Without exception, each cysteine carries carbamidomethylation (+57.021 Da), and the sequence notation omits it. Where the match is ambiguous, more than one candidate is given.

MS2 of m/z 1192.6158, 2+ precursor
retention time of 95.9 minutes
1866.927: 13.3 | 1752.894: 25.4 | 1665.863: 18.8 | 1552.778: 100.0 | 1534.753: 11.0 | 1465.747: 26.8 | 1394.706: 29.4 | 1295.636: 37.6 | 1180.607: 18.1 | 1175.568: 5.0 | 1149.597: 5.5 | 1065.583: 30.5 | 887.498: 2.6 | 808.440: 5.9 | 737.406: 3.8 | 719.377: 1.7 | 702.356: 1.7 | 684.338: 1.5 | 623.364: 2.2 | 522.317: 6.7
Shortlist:
- LGLSFNSISAVDN(deam)GSLANTPHLR: very strong, 99%
Mods: deamidation on N13
Elemental formula: C103H166N30O35
Calculated monoisotopic mass: 2383.2132 Da
Explained intensity: 95%
Bond coverage: 13 of 22
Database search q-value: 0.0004
From protein: Decorin (DCN, P07585)
Location: 250-272
Observed mass: 2383.217 Da
Order taken from the database: L1-F5, G14-L16, P20-R23
Peak annotations:
| m/z | ion |
|---|---|
| 522.317 | y4 |
| 623.364 | y5 |
| 737.406 | y6 |
| 808.440 | y7 |
| 1065.583 | y10 |
| 1180.607 | y11 |
| 1295.636 | y12 |
| 1394.706 | y13 |
| 1465.747 | y14 |
| 1552.778 | y15 |
| 1665.863 | y16 |
| 1752.894 | y17 |
| 1866.927 | y18 |
| 719.377 | b7 |
| 1534.753 | y15-H2O |

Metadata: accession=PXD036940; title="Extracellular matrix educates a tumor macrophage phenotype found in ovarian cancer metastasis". The origin of the sample is Homo sapiens. Enzymatic digestion was performed using trypsin. Data were collected on Q Exactive.